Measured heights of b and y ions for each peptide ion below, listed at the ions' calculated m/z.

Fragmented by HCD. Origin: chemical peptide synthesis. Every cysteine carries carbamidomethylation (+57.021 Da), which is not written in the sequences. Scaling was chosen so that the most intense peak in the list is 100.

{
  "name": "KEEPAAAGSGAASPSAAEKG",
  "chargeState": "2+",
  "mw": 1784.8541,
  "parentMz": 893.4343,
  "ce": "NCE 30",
  "masses": [204.134, 258.145, 333.177, 387.187, 404.214, 475.251, 555.277, 562.283, 626.314, 659.336, 691.831, 697.352, 700.344, 727.350, 746.368, 754.373, 817.405, 829.387, 841.405, 945.464, 969.464, 1032.496, 1040.501, 1089.517, 1127.533, 1160.554, 1231.591, 1302.628, 1382.655, 1399.681, 1453.692, 1582.734],
  "heights": [77, 19, 30, 75, 41, 14, 33, 10, 43, 100, 17, 39, 45, 17, 45, 11, 21, 11, 13, 20, 25, 16, 32, 72, 57, 50, 18, 15, 18, 63, 26, 18],
  "label": ["y2", "b2", "y3", "b3", "y4", "y5", "b5", "y6", "b6", "y7", "b16^2+", "b7", "y17^2+", "b17^2+", "y8", "b8", "y9", "y19^2+", "b9", "y11", "b11", "y12", "b12", "y13", "b13", "y14", "y15", "y16", "b16", "y17", "b17", "b18"]
}

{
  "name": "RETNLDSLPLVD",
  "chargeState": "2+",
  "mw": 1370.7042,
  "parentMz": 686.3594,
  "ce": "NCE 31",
  "masses": [233.113, 346.197, 365.180, 408.696, 443.250, 465.238, 513.764, 556.334, 570.306, 614.326, 619.841, 729.353, 816.385, 929.469, 1139.605],
  "heights": [20, 2, 2, 5, 37, 7, 16, 1, 2, 3, 1, 12, 23, 100, 40],
  "label": ["y2", "y3", "b6^2+", "b7^2+", "y4", "b8^2+", "b9^2+", "y5", "b10^2+", "b5", "b11^2+", "b6", "b7", "b8", "b10"]
}

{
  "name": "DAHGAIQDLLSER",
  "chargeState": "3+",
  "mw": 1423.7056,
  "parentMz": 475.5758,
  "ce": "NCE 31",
  "masses": [175.119, 187.071, 252.642, 283.140, 304.162, 324.130, 347.169, 381.152, 391.194, 404.683, 452.189, 461.225, 504.278, 561.283, 565.273, 617.362, 655.347, 693.331, 732.389, 808.358, 860.447, 921.442],
  "heights": [21, 2, 3, 3, 6, 8, 5, 9, 77, 10, 42, 3, 100, 5, 40, 25, 3, 8, 39, 57, 4, 12],
  "label": ["y1", "b2", "y4^2+", "b6^2+", "y2", "b3", "b7^2+", "b4", "y3", "b8^2+", "b5", "b9^2+", "y4", "b11^2+", "b6", "y5", "y12^2+", "b7", "y6", "b8", "y7", "b9"]
}